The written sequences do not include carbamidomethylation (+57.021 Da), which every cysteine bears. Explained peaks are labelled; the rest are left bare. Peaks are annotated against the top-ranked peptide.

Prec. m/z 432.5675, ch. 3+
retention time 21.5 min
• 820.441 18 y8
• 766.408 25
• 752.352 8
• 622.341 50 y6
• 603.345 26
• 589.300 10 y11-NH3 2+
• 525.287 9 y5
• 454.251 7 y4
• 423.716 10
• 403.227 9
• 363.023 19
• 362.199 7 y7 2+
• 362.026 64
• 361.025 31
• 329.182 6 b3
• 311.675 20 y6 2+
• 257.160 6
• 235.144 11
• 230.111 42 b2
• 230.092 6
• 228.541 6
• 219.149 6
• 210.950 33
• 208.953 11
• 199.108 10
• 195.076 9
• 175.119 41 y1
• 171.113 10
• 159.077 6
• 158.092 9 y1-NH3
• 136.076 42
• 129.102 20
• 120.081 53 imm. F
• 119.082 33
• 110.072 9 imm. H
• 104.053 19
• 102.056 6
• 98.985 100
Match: TQVFPTPAAHAR
Probability correct: 99%
Calculated mass: 1294.6782 Da
Mass error: +1.9 ppm
Cleavages seen: 8 of 11
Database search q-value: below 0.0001
Precursor neutral mass: 1294.681 Da
Order taken from the database: T1-Q2, A9-A11

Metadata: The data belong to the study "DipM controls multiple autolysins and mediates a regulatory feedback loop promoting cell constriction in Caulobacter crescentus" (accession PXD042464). Species sampled: Caulobacter vibrioides. Conditions of this sample: strain: NA1000 derivative; material: cells; extract: anti-FLAG co-immunoprecipitation after formaldehyde crosslinking. Enzymatic digestion was performed using trypsin. Spectra from Q Exactive Plus, fragmentation method HCD.